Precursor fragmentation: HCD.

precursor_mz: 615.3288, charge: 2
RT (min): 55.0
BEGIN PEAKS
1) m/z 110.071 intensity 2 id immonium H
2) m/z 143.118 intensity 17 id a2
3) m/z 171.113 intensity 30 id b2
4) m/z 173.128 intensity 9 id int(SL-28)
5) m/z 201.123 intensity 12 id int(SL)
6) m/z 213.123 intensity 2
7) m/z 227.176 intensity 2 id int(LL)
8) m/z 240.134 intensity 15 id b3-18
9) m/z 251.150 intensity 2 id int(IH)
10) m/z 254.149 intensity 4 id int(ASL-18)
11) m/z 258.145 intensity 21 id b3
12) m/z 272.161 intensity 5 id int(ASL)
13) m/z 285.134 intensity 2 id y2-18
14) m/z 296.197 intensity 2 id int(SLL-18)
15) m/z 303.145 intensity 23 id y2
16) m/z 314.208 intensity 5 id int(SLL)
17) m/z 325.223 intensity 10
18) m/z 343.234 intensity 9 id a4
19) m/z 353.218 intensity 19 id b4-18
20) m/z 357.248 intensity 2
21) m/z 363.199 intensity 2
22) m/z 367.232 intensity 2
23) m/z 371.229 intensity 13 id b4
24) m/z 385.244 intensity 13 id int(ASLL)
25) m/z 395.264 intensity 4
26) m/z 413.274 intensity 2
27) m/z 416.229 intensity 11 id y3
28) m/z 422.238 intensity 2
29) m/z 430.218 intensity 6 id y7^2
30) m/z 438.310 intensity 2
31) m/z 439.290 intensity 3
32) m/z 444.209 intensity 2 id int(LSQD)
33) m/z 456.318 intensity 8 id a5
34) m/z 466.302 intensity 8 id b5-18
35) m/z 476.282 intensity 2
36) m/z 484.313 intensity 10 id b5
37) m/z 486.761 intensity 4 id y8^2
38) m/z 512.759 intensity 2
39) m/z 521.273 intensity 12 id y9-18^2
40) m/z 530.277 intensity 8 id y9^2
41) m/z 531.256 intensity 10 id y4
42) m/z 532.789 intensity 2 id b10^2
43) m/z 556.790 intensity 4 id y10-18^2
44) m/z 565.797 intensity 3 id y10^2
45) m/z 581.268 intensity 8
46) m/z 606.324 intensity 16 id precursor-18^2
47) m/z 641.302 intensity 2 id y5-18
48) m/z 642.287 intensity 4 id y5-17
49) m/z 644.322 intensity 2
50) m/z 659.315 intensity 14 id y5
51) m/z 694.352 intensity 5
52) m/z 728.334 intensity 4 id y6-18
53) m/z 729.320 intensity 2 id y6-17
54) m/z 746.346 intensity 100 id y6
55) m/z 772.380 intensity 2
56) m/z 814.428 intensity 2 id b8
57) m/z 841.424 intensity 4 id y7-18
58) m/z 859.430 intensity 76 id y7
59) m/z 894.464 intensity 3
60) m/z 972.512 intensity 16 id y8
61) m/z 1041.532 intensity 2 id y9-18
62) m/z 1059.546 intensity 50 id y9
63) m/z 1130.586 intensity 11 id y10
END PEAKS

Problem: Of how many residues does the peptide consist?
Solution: Its length is 11 residues.

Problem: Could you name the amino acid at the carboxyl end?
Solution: Phenylalanine, F.

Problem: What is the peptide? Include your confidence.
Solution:
* VASLLSQDIHF, very strong